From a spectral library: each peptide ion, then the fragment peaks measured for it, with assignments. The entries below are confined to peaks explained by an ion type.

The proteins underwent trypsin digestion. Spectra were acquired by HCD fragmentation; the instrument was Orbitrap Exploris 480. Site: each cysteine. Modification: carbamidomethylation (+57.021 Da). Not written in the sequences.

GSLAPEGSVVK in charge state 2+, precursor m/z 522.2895
715.399/1.000 y7,
240.134/0.668 b3-H2O,
258.144/0.363 b3,
358.203/0.352 y7²⁺,
187.071/0.249 internal EG,
786.433/0.226 y8,
227.102/0.145 internal PE,
147.113/0.131 y1,
489.298/0.112 y5,
470.224/0.110 internal PEGSV,
129.102/0.090 y1-H2O,
569.290/0.088 internal PEGSVV,
329.183/0.077 b4,
284.124/0.076 internal PEG,
618.344/0.064 y6,
371.156/0.060 internal PEGS,
301.187/0.058 a4,
130.086/0.056 y1-NH3,
159.077/0.056 internal EG-CO,
157.134/0.050 internal LA-CO,
697.389/0.046 y7-H2O,
185.130/0.043 internal LA,
199.107/0.043 internal PE-CO,
145.061/0.041 b2
Estimated confidence: 99%

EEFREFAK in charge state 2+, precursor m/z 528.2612
147.113/1.000 y1,
129.102/0.985 y1-H2O,
519.256/0.791 prec-H2O²⁺,
909.410/0.755 b7,
130.086/0.751 y1-NH3,
120.081/0.628 imm F,
881.414/0.478 a7,
838.372/0.420 b6,
797.430/0.364 y6,
218.150/0.335 y2,
399.219/0.283 y6²⁺,
673.294/0.268 b5-H2O,
691.304/0.250 b5,
891.401/0.248 b7-H2O,
231.097/0.240 a2,
810.380/0.237 a6,
820.362/0.211 b6-H2O,
463.740/0.140 y7²⁺,
259.092/0.120 b2,
241.082/0.119 b2-H2O,
365.219/0.111 y3,
544.253/0.109 b4-H2O,
663.312/0.095 a5,
562.263/0.084 b4,
200.139/0.080 y2-H2O,
650.359/0.080 y5
Estimated confidence: 99%

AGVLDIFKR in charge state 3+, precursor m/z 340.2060
678.393/1.000 y5,
129.102/0.928 internal GV-CO,
791.479/0.618 y6,
563.367/0.578 y4,
396.243/0.383 y6²⁺,
450.282/0.370 y3,
175.119/0.277 y1,
157.097/0.246 internal GV,
129.066/0.149 b2,
185.165/0.140 internal VL-CO,
201.123/0.138 internal LD-CO,
229.118/0.126 internal LD,
282.187/0.086 y4²⁺,
213.161/0.065 internal VL,
474.289/0.062 y8²⁺,
303.216/0.060 y2,
120.080/0.058 imm F,
433.256/0.057 y3-NH3,
774.446/0.049 y6-NH3,
276.170/0.046 internal FK,
328.189/0.033 internal VLD,
385.206/0.031 internal GVLD
Estimated confidence: 99%

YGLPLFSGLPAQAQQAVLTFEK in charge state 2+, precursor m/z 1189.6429
1430.766/1.000 y13,
211.144/0.229 internal LP,
1687.909/0.180 y16,
615.350/0.178 internal PLFSGL,
183.149/0.177 internal LP-CO,
637.354/0.161 y5,
1600.874/0.153 y15,
358.212/0.152 internal PLF,
807.454/0.141 y7,
524.270/0.134 y4,
1134.614/0.109 y10,
502.266/0.109 internal PLFSG,
835.435/0.094 b8,
423.223/0.084 y3,
431.229/0.082 b4,
736.426/0.082 y6,
948.517/0.080 b9,
920.522/0.078 a9,
663.386/0.077 a6,
1413.743/0.073 y13-NH3,
1834.978/0.071 y17,
935.515/0.068 y8,
445.243/0.067 internal PLFS,
496.250/0.063 internal PAQAQ,
624.310/0.062 internal PAQAQQ,
1063.579/0.061 y9,
221.092/0.057 b2,
1262.673/0.056 y11,
691.381/0.056 b6,
1543.841/0.056 y14
Estimated confidence: 99%